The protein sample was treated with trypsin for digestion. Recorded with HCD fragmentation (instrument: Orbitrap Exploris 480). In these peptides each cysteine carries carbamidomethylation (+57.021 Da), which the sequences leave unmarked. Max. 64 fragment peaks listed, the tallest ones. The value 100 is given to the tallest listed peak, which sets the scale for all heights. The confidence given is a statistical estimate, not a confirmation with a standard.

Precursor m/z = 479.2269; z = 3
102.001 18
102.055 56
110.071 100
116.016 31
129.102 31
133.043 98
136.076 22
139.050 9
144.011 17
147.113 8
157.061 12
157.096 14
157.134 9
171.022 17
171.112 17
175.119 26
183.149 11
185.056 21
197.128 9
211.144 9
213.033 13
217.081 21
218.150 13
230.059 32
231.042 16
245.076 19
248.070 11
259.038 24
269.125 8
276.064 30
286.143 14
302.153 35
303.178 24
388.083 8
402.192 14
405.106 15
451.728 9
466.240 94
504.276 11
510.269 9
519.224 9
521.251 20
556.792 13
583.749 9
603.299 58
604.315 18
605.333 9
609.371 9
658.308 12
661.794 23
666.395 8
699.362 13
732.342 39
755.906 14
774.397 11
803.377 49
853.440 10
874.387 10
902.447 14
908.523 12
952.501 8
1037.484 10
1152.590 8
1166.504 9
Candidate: IGVEYDTHGMTGR
Posterior probability: 99%
Alternatives: nothing close
PTMs: none; Molecular formula: C60H94N18O21S; Calculated mass: 1434.6562 Da; Intensity explained: 22%; Bond coverage: 8 of 12; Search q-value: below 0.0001; Observed mass: 1434.659 Da; Order not fixed by the main ion series: D6-T7, G9-G12
Labelled peaks:
102.001 18 none
102.055 56 immonium E
110.071 100 immonium H
116.016 31 none
129.102 31 none
133.043 98 none
136.076 22 immonium Y
139.050 9 none
144.011 17 none
147.113 8 none
157.061 12 none
157.096 14 none
157.134 9 none
171.022 17 none
171.112 17 b2
175.119 26 y1
183.149 11 none
185.056 21 none
197.128 9 none
211.144 9 none
213.033 13 none
217.081 21 none
218.150 13 none
230.059 32 none
231.042 16 none
245.076 19 none
248.070 11 none
259.038 24 none
269.125 8 none
276.064 30 none
286.143 14 none
302.153 35 none
303.178 24 none
388.083 8 none
402.192 14 none
405.106 15 none
451.728 9 none
466.240 94 none
504.276 11 none
510.269 9 none
519.224 9 y9²⁺
521.251 20 y5
556.792 13 none
583.749 9 y10²⁺
603.299 58 none
604.315 18 none
605.333 9 none
609.371 9 none
658.308 12 y6
661.794 23 y12²⁺
666.395 8 none
699.362 13 none
732.342 39 none
755.906 14 none
774.397 11 none
803.377 49 none
853.440 10 none
874.387 10 y8
902.447 14 none
908.523 12 none
952.501 8 none
1037.484 10 none
1152.590 8 none
1166.504 9 none
Likely also present: CDELERPLVAEHYQR [z=4] - b2 276.064, y2 303.178, b3 405.106, y3 466.240, y4 603.299, y5 732.342, y6 803.377, y7 902.447